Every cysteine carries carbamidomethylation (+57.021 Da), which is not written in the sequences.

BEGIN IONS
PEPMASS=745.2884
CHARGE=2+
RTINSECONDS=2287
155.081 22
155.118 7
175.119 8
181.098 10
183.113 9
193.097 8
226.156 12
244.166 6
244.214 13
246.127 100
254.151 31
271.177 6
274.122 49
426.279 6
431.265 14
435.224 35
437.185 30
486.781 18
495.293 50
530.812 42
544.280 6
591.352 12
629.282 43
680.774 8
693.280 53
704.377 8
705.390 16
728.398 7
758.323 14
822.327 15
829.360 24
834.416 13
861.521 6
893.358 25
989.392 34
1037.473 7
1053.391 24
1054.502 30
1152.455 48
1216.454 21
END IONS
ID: CLYCAEPNCM(ox)R
Estimated probability: 99%
Could also be: none
Molecular formula: C58H92N18O20S4
Theoretical neutral mass: 1488.5618 Da
Mass error: +0.3 ppm
Share of listed intensity explained: 55%
Cleavages seen: 6 of 10
Taxon: Entamoeba histolytica
Fragment assignments: 175.119 y1, 246.127 a2, 274.122 b2, 437.185 b3, 629.282 y5-CH4SO, 693.280 y5, 758.323 y6-CH4SO, 822.327 y6, 829.360 y7-CH4SO, 893.358 y7, 989.392 y8-CH4SO, 1053.391 y8, 1152.455 y9-CH4SO, 1216.454 y9

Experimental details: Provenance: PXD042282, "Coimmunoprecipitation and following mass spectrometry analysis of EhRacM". Origin (species): Entamoeba histolytica HM-1:IMSS. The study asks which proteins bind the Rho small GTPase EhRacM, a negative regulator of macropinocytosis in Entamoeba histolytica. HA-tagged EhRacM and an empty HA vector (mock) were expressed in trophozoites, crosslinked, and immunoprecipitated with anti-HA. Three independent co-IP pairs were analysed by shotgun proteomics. Sample conditions: strain: HM-1:IMSS; material: trophozoites; genotype: empty vector (pEhEx-HA mock); treatment: DSP crosslinking; medium: BIS medium; extract: anti-HA co-immunoprecipitation eluate. Digestion: trypsin. Acquired on Orbitrap Fusion Lumos.